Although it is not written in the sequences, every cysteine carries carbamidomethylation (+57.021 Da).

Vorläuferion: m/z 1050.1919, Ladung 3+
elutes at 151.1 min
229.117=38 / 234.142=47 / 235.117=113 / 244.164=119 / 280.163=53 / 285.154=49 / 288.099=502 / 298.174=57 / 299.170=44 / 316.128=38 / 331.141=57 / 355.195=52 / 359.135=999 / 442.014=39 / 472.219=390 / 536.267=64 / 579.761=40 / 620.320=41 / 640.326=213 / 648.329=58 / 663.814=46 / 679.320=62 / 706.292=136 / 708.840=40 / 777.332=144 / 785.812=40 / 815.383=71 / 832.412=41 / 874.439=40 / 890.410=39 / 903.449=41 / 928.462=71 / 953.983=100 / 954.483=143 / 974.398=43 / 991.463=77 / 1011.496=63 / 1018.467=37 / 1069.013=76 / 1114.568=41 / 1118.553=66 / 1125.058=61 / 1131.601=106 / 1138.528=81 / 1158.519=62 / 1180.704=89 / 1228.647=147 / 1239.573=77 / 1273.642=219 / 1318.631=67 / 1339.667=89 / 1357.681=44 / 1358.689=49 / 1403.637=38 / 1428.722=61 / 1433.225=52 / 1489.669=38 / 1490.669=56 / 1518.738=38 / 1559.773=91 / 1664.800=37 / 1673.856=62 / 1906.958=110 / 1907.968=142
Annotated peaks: 235.117 [int PH] | 244.164 [y2] | 280.163 [int PSI-H2O] | 288.099 [b2] | 298.174 [int PSI] | 299.170 [int NAL] | 316.128 [int MPS] | 331.141 [a3] | 355.195 [y3-NH3] | 359.135 [b3] | 472.219 [b4] | 648.329 [y5] | 679.320 [int PHLMAE] | 953.983 [y16 2+] | 954.483 [y26 3+] | 1011.496 [y17 2+] | 1114.568 [y9-NH3] | 1125.058 [y20 2+] | 1131.601 [y9] | 1228.647 [y10] | 1273.642 [y23 2+] | 1339.667 [y11-H2O] | 1357.681 [y11] | 1358.689 [y11 13C] | 1428.722 [y12] | 1559.773 [y13] | 1906.958 [y16] | 1907.968 [y16 13C]
Assignment: (+42.01)-MNALMPSILGGDPHLMAEPEIQIFEQPK
Confidence in the match: 99%
Monoisotopic mass: 3147.5443 Da | Mass error: +3.0 ppm | Matched intensity: 64% | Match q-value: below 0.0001 | Protein: REL proto-onco, NF-kB subunit (REL, A0A671VLY6) | Residues: 1-28 | Protein's organism: Sparus aurata | Observed mass: 3147.554 Da | Order taken from the database: M1-N2, P6-I8, L9-G11, P13-L15, E20-I23, F24-Q26, P27-K28

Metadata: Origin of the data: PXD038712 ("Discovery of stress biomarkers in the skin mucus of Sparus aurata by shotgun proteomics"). The sample derives from Sparus aurata. Experimental condition: material: skin mucus; treatment: hypoxia. Enzyme used for proteolysis: trypsin. For these measurements the instrument was Q Exactive.